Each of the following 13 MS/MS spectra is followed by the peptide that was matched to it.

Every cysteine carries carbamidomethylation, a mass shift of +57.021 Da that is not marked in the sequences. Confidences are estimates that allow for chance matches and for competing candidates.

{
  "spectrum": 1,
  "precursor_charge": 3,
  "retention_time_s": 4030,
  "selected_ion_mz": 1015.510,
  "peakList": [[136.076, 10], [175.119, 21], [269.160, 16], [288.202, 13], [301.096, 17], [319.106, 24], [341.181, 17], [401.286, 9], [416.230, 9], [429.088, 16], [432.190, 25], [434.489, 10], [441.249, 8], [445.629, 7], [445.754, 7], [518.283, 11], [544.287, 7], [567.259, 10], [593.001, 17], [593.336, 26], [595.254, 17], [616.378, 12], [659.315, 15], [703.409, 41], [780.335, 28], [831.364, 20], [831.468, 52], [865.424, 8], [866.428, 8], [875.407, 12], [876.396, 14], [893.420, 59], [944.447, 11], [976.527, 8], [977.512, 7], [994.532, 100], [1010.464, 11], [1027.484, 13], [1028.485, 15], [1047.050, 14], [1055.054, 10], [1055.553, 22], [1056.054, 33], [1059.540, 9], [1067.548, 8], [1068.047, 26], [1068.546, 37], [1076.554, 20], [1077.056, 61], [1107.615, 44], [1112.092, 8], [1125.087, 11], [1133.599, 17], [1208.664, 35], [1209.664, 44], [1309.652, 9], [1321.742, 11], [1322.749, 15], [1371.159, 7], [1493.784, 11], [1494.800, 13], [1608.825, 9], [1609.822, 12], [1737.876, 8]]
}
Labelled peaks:
175.119  y1
288.202  y2
401.286  y3
616.378  y5
703.409  y6
831.468  y7
994.532  y8
1107.615  y9
1208.664  y10
1321.742  y11
1493.784  y13
1608.825  y14
1076.554  y18^2
319.106  b3
432.190  b4
595.254  b5
780.335  b7
893.420  b8
976.527  y8-18
977.512  y8-17
1067.548  y18-18^2
1068.047  y18-17^2
301.096  b3-18
875.407  b8-18
876.396  b8-17
567.259  a5
865.424  a8
269.160  int. PK(carb)
416.230  int. PK(carb)F
544.287  int. PK(carb)FQ
659.315  int. PK(carb)FQD
136.076  Y immonium
866.428  a8 M+1
1068.546  y18-17^2 M+1
1209.664  y10 M+1
1322.749  y11 M+1
1494.800  y13 M+1
1609.822  y14 M+1
Shortlist:
  ASCLYGQLPK(carb)FQDGDLTLYQSNTILR (99%)

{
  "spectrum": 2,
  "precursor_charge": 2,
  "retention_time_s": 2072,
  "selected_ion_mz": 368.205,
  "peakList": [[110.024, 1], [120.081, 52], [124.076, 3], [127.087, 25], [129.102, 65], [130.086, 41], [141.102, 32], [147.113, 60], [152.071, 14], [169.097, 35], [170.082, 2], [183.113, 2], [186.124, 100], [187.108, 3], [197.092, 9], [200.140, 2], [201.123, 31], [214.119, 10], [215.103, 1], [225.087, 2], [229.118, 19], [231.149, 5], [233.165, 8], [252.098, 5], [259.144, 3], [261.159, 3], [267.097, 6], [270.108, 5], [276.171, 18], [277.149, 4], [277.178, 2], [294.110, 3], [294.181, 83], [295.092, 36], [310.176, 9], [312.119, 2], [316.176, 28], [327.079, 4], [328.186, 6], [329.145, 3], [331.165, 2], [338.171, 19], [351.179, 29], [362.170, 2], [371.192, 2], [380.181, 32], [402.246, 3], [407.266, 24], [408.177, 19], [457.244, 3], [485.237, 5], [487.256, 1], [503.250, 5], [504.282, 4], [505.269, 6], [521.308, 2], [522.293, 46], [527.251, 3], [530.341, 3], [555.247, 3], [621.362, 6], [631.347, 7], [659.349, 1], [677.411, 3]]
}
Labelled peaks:
147.113  y1
294.181  y2
407.266  y3
522.293  y4
621.362  y5
214.119  b2
329.145  b3
129.102  y1-18
130.086  y1-17
276.171  y2-18
504.282  y4-18
505.269  y4-17
197.092  b2-17
312.119  b3-17
186.124  a2
187.108  int. VN(deam)-28
201.123  int. N(deam)I-28
215.103  int. VN(deam)
229.118  int. N(deam)I
233.165  int. IF-28
261.159  int. IF
328.186  int. VN(deam)I
120.081  F immonium
Shortlist:
  NVN(deam)IFK (99%)

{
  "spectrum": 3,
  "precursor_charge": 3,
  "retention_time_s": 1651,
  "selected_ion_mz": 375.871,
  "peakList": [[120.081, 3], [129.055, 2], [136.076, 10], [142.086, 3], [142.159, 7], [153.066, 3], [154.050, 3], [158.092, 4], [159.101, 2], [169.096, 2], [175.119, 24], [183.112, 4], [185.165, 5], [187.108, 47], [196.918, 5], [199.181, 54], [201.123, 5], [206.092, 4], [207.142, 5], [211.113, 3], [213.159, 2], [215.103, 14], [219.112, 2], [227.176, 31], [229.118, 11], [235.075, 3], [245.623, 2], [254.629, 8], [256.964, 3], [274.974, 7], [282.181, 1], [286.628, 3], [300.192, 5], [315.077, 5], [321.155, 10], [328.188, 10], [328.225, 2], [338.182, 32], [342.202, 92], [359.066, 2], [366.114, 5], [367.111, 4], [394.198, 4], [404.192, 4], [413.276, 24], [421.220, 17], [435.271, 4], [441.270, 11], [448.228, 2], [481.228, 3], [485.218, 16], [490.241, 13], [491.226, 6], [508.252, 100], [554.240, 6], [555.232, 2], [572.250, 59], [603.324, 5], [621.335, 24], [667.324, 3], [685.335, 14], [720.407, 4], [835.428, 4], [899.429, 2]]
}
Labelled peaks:
175.119  y1
338.182  y2
485.218  y3
572.250  y4
286.628  y4^2
685.335  y5
899.429  y7
227.176  b2
342.202  b3
441.270  b4
158.092  y1-17
321.155  y2-17
421.220  y3-64
508.252  y4-64
554.240  y4-18
254.629  y4-64^2
621.335  y5-64
667.324  y5-18
720.407  y6-64
835.428  y7-64
199.181  a2
413.276  a4
183.112  int. IS-18
185.165  int. VI-28
187.108  int. DV-28
201.123  int. IS
213.159  int. VI
215.103  int. DV
229.118  int. ID
235.075  int. SM(ox)
282.181  int. VIS-18
300.192  int. VIS
328.188  int. IDV
136.076  Y immonium
Shortlist:
  LIDVISM(ox)YR (99%)

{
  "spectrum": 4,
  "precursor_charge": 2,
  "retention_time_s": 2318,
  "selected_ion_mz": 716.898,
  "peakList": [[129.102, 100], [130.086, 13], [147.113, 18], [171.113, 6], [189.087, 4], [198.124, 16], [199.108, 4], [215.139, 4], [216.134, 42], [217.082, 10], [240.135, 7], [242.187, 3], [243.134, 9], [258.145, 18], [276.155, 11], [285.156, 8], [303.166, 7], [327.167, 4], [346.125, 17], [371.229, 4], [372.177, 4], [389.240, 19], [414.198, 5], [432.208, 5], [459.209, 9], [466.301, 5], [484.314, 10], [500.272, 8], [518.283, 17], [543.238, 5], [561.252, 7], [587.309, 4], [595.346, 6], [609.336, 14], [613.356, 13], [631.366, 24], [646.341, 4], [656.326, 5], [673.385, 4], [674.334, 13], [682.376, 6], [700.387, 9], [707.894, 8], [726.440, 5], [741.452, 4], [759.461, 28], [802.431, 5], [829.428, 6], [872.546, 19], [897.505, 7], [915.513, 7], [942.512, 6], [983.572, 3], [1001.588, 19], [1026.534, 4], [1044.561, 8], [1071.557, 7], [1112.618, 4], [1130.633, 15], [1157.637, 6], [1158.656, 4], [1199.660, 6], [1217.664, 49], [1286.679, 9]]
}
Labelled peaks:
147.113  y1
276.155  y2
389.240  y3
518.283  y4
631.366  y5
759.461  y6
872.546  y7
1001.588  y8
1130.633  y9
1217.664  y10
609.336  y10^2
673.385  y11^2
216.134  b2
303.166  b3
432.208  b4
561.252  b5
674.334  b6
802.431  b7
915.513  b8
1044.561  b9
1157.637  b10
1286.679  b11
129.102  y1-18
130.086  y1-17
258.145  y2-18
371.229  y3-18
500.272  y4-18
613.356  y5-18
741.452  y6-18
983.572  y8-18
1112.618  y9-18
1199.660  y10-18
198.124  b2-18
199.108  b2-17
285.156  b3-18
414.198  b4-18
543.238  b5-18
656.326  b6-18
897.505  b8-18
646.341  a6
707.894  prec-18^2
189.087  int. SE-28
215.139  int. EI-28
217.082  int. SE
242.187  int. IK
243.134  int. EI
346.125  int. SEE
372.177  int. EEI
459.209  int. SEEI
484.314  int. EIKI
Shortlist:
  SKSEEIKIELEK (99%)

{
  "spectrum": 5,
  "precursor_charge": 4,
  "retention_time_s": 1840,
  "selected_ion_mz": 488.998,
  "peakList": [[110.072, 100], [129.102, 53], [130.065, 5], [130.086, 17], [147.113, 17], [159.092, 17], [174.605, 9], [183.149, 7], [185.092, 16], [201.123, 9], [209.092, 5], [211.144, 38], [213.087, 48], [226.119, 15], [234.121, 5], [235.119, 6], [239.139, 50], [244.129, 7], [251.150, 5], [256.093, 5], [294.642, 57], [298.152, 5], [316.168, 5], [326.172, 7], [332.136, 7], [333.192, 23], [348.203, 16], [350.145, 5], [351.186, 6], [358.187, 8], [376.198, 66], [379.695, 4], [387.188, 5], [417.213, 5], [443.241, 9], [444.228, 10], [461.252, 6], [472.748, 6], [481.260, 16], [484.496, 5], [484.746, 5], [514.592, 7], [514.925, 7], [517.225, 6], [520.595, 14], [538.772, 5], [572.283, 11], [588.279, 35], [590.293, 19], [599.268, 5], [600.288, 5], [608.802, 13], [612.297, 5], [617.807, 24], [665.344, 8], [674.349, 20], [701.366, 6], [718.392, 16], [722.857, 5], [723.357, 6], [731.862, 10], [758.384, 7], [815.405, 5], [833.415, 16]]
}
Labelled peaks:
147.113  y1
333.192  y2
461.252  y3
590.293  y4
718.392  y5
833.415  y6
417.213  y6^2
481.260  y7^2
538.772  y8^2
617.807  y10^2
674.349  y11^2
731.862  y12^2
520.595  y13^3
129.102  y1-18
130.086  y1-17
316.168  y2-17
443.241  y3-18
444.228  y3-17
572.283  y4-18
815.405  y6-18
472.748  y7-17^2
608.802  y10-18^2
665.344  y11-18^2
722.857  y12-18^2
723.357  y12-17^2
239.139  b2-18
376.198  b3-18
588.279  b5-18
294.642  b5-18^2
701.366  b6-18
351.186  b6-18^2
758.384  b7-18
379.695  b7-18^2
484.496  prec-18^4
484.746  prec-17^4
185.092  int. PD-28
213.087  int. PD
235.119  int. HP
244.129  int. DK
251.150  int. LH
326.172  int. PDL
348.203  int. LHP
350.145  int. HPD
387.188  int. DLGT
599.268  int. PDLGTD
110.072  H immonium
159.092  W immonium
Shortlist:
  (ac)-TLHPDLGTDKDKEQWK (99%)

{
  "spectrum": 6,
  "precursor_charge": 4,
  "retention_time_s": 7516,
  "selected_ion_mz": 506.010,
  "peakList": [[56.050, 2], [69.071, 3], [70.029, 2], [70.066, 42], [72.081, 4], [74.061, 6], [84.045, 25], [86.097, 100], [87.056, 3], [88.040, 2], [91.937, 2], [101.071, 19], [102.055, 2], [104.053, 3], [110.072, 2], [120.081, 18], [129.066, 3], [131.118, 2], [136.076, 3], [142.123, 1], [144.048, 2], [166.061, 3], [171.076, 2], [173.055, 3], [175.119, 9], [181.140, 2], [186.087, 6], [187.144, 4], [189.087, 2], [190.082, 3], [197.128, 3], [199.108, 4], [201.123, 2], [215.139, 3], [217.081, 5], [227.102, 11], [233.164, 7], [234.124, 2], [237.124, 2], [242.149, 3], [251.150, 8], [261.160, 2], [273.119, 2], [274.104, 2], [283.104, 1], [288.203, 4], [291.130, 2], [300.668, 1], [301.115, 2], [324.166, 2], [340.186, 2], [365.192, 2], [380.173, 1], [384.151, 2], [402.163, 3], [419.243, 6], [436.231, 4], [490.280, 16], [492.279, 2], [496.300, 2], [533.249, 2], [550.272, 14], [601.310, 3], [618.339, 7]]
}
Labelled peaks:
175.119  y1
288.203  y2
419.243  y3
490.280  y4
618.339  y5
251.150  b2
365.192  b3
436.231  b4
550.272  b5
324.166  b6^2
601.310  y5-17
533.249  b5-17
380.173  b7-17^2
173.055  int. DG
186.087  int. NA
187.144  int. LT-28
189.087  int. TD-28
197.128  int. LT-18
199.108  int. PE-28
215.139  int. LT
217.081  int. TD
227.102  int. PE
242.149  int. QI
274.104  int. TDG
301.115  int. DGQ
340.186  int. PEL
402.163  int. TDGQ
70.066  P immonium
74.061  T immonium
84.045  E-18 immonium
86.097  L/I immonium
87.056  N immonium
88.040  D immonium
101.071  Q immonium
102.055  E immonium
104.053  M immonium
110.072  H immonium
Shortlist:
  IHNANPELTDGQIQAMLR (99%)

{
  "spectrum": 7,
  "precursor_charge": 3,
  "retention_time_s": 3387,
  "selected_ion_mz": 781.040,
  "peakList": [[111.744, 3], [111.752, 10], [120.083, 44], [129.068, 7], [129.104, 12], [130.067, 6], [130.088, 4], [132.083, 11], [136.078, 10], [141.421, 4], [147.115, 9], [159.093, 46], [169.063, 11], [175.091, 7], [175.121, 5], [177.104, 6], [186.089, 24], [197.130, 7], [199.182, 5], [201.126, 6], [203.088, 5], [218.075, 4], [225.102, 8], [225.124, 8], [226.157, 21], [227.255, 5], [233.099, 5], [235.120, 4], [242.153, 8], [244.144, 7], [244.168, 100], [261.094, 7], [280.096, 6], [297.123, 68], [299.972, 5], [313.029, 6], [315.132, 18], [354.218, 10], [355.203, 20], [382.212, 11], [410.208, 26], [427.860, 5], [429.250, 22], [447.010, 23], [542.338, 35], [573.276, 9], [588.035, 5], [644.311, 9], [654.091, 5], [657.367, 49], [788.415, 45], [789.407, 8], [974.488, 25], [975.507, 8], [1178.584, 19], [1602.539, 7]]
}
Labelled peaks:
147.115  y1
244.168  y2
429.250  y4
542.338  y5
657.367  y6
788.415  y7
974.488  y8
1178.584  y10
315.132  b3
129.104  y1-18
130.088  y1-17
226.157  y2-18
354.218  y3-18
355.203  y3-17
169.063  b2-18
297.123  b3-18
410.208  b4-18
573.276  b5-18
644.311  b6-18
175.091  int. AM-28
186.089  int. GQ
203.088  int. AM
233.099  int. ME-28
242.153  int. QL
261.094  int. ME
120.083  F immonium
136.078  Y immonium
159.093  W immonium
Shortlist:
  EGQLYAMELQGFWMDIGQPK (90%)

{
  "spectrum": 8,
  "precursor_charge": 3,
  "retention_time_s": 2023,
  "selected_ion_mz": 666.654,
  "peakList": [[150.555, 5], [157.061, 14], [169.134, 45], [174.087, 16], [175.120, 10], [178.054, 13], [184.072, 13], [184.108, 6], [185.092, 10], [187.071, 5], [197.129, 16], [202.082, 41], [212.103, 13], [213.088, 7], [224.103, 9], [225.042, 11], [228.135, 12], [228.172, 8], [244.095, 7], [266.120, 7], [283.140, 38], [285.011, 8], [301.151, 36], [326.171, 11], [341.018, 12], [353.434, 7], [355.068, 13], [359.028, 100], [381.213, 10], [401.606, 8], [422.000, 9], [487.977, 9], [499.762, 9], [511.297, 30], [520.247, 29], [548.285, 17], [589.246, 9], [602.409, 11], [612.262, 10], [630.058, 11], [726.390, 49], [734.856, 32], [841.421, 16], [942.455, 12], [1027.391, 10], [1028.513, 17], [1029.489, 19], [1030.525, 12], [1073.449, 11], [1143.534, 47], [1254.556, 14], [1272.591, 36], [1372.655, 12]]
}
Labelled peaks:
511.297  y4
841.421  y7
942.455  y8
1029.489  y9
1143.534  y10
734.856  y13^2
202.082  b2
301.151  b3
726.390  b7
1272.591  b12
228.172  y2-18
184.072  b2-18
283.140  b3-18
1254.556  b12-18
174.087  a2
169.134  int. PV-28
197.129  int. PV
228.135  int. VQ
244.095  int. EN
326.171  int. PVE
Shortlist:
  NSVQTPVENSTN(deam)SQHQVK (85%)
  NSVQTPVEN(deam)STNSQHQVK (10%)
These differ only in where the modification sits.

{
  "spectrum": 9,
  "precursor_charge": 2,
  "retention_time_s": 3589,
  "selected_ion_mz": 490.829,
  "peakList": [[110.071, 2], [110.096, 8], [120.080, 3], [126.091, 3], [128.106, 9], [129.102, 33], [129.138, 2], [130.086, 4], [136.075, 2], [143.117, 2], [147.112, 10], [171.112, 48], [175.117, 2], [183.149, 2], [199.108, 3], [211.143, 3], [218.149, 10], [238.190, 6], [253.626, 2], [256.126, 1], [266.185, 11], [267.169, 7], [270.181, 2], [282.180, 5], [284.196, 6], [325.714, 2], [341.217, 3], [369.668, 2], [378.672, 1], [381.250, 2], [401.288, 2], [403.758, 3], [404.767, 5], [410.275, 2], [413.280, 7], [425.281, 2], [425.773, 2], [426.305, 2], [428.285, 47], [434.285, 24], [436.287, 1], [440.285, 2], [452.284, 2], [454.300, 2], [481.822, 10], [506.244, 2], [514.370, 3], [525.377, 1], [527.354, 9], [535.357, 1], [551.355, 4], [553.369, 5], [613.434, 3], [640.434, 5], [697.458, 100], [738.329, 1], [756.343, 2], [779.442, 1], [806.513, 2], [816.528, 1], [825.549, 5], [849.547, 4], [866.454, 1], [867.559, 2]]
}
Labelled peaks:
147.112  y1
218.149  y2
428.285  y4
527.354  y5
640.434  y6
697.458  y7
825.549  y8
413.280  y8^2
284.196  b2
341.217  b3
454.300  b4
553.369  b5
325.714  b6^2
129.102  y1-18
130.086  y1-17
410.275  y4-18
404.767  y8-17^2
266.185  b2-18
267.169  b2-17
436.287  b4-18
535.357  b5-18
816.528  b8-18
128.106  a1
426.305  a4
525.377  a5
481.822  prec-18^2
143.117  int. GI-28
171.112  int. GI
183.149  int. PL-28
211.143  int. PL
270.181  int. GIV
282.180  int. PLA
381.250  int. VPLA
Shortlist:
  (ac)-LKGIVPLAK (99%)

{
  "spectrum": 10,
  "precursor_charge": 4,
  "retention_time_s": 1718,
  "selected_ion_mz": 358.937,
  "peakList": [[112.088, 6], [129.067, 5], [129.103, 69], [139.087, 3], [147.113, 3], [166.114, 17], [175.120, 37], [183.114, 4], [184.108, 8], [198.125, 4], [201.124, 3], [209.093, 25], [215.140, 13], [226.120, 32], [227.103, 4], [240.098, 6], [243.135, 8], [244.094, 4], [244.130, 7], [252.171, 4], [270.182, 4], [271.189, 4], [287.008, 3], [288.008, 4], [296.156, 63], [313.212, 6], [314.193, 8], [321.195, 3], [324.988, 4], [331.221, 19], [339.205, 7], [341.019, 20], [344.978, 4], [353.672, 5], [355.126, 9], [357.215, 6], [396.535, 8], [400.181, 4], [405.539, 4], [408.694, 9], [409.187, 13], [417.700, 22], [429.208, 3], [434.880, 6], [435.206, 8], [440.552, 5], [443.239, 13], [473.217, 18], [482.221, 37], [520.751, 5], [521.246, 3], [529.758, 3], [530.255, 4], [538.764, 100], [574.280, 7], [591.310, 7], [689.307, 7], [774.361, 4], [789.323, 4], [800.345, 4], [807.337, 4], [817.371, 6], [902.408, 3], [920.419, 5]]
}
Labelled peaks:
175.120  y1
331.221  y2
166.114  y2^2
591.310  y4
296.156  y4^2
353.672  y5^2
417.700  y6^2
482.221  y7^2
538.764  y8^2
440.552  y10^3
357.215  b3
313.212  y2-18
314.193  y2-17
443.239  y3-17
574.280  y4-17
689.307  y5-17
817.371  y6-17
408.694  y6-18^2
409.187  y6-17^2
473.217  y7-18^2
529.758  y8-18^2
530.255  y8-17^2
339.205  b3-18
201.124  a2
215.140  int. LE-28
243.135  int. LE
244.094  int. QD
244.130  int. DK
112.088  R-17 immonium
Shortlist:
  IDKLEQDMERR (99%)

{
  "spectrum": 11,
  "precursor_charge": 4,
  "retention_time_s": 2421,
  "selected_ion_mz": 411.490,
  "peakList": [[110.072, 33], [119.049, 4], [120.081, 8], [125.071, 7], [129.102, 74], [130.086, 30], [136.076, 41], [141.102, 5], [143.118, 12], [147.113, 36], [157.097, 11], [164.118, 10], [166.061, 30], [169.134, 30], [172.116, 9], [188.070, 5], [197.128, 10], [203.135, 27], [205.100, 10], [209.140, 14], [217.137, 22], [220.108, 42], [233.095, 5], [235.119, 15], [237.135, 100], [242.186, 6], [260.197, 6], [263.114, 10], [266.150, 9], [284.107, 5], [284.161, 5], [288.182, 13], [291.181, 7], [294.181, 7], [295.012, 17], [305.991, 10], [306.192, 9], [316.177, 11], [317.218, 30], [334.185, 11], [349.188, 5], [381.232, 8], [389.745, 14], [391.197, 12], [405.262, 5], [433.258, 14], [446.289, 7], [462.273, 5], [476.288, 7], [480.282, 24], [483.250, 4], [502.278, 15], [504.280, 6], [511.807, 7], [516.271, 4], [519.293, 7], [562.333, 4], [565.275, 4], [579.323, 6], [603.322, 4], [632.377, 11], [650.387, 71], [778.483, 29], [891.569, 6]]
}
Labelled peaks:
147.113  y1
260.197  y2
317.218  y3
480.282  y4
650.387  y6
778.483  y7
389.745  y7^2
891.569  y8
446.289  y8^2
511.807  y9^2
562.333  y10^2
237.135  b2
334.185  b3
433.258  b4
129.102  y1-18
130.086  y1-17
242.186  y2-18
462.273  y4-18
381.232  y7-17^2
316.177  b3-18
502.278  b5-18
603.322  b6-18
209.140  a2
306.192  a3
405.262  a4
169.134  int. PV-28
197.128  int. PV
205.100  int. TM-28
233.095  int. TM
235.119  int. HP
266.150  int. PVS-18
284.161  int. PVS
391.197  int. GLYG
110.072  H immonium
136.076  Y immonium
Shortlist:
  VHPVSTMIKGLYGIK (99%)

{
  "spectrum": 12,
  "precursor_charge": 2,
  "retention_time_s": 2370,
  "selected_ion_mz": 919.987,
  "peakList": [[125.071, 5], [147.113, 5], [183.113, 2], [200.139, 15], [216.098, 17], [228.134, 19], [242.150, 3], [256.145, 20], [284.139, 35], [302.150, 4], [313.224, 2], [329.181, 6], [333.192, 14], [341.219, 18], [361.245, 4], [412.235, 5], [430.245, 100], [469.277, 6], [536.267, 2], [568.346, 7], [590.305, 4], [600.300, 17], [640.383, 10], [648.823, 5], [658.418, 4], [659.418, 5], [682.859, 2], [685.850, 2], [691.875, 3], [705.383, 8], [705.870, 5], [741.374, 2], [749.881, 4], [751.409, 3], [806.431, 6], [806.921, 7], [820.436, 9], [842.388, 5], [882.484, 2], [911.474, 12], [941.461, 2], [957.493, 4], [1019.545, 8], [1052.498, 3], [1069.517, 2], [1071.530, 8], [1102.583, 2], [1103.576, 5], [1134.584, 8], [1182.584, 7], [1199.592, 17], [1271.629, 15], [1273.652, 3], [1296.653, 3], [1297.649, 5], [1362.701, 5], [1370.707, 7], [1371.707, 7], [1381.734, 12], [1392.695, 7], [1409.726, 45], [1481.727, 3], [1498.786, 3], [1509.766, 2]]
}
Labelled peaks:
147.113  y1
333.192  y2
430.245  y3
640.383  y5
882.484  y7
1019.545  y8
1271.629  y10
1370.707  y11
685.850  y11^2
749.881  y12^2
806.431  y13^2
228.134  b2
341.219  b3
469.277  b4
568.346  b5
820.436  b7
957.493  b8
1071.530  b9
536.267  b9^2
1199.592  b10
600.300  b10^2
1296.653  b11
648.823  b11^2
1409.726  b12
412.235  y3-18
751.409  y6-17
1481.727  y12-17
741.374  y12-17^2
1392.695  b12-17
200.139  a2
313.224  a3
1381.734  a12
911.474  prec-17^2
242.150  int. LQ
256.145  int. PW-28
284.139  int. PW
1371.707  y11 M+1
Shortlist:
  NLLQVHDHNQPIPWK (99%)

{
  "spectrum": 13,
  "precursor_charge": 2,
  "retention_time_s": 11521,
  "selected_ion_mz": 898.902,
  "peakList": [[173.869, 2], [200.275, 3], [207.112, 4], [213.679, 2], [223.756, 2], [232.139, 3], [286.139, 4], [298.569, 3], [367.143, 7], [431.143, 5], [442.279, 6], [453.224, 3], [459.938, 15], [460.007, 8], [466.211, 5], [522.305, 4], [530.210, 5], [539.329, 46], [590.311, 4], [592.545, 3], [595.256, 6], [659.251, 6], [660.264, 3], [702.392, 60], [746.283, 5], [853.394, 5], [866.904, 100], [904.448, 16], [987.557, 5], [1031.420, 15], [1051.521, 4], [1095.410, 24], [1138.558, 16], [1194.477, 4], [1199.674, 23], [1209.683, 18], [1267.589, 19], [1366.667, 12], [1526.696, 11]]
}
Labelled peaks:
232.139  y2
442.279  y4
539.329  y5
702.392  y6
904.448  y8
1051.521  y9
1138.558  y10
1267.589  y11
1366.667  y12
1526.696  y13
431.143  b3
530.210  b4
659.251  b5
746.283  b6
1095.410  b9
522.305  y5-17
Shortlist:
  (ac)-PMCVESFSDYPPLGR (99%)

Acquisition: Species of origin: Homo sapiens. For digestion, trypsin was used. Fragmentation used: HCD.